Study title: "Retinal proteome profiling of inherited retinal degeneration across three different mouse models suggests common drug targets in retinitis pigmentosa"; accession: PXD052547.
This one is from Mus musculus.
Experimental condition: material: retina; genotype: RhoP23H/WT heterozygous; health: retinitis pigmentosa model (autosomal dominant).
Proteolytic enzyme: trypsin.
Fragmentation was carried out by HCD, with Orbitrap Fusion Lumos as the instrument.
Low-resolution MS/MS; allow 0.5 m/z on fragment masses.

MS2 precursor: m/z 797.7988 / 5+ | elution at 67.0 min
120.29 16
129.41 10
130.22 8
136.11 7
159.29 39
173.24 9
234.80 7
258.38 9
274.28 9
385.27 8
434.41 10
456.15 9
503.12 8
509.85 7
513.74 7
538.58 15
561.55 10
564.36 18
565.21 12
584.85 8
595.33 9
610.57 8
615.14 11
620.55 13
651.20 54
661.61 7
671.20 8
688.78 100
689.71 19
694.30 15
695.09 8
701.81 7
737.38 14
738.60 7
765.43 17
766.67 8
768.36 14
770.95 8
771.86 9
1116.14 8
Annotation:
ion	m/z
y4	434.41
y6	620.55
b5	564.36
b6	661.61
b9++	509.85
b10++	538.58
b18+++	615.14
b12++ or y12++	651.20
immonium F	120.29
immonium W	159.29
Best candidate: KVQHAPPEMGPQPSAEASWQFFM[Oxidation]SDKPLNLSVSLSK
P(correct): 75%
Runners-up: KVQHAPPEM[Oxidation]GPQPSAEASWQFFMSDKPLNLSVSLSK, probability 15%
The fragments leave the site open.
Protein's organism: Mus musculus